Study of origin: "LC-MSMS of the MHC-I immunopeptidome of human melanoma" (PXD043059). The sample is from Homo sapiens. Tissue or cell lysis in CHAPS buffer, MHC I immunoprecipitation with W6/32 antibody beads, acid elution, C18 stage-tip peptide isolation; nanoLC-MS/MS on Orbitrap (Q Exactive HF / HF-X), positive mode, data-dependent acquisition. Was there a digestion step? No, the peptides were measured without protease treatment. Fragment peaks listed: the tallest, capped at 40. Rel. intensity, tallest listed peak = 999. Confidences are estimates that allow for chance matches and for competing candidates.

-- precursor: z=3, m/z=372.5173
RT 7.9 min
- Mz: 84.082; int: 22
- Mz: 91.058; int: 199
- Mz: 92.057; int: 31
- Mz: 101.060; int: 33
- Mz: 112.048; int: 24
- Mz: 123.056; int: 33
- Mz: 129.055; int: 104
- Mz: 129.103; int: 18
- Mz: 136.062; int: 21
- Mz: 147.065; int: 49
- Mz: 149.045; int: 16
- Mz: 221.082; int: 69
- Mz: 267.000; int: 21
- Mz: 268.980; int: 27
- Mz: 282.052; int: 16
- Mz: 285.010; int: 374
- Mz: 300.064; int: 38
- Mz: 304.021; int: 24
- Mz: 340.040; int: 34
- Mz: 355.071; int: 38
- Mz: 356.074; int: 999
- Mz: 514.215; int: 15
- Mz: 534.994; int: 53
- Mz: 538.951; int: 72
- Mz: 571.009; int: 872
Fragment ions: 84.082 = imm(K-NH3); 129.103 = y1-H2O; 514.215 = b5
Suggested sequence: [-17.0265]-QGAHHAAGQAGK
Reliability: 0.60
Other contenders: n/a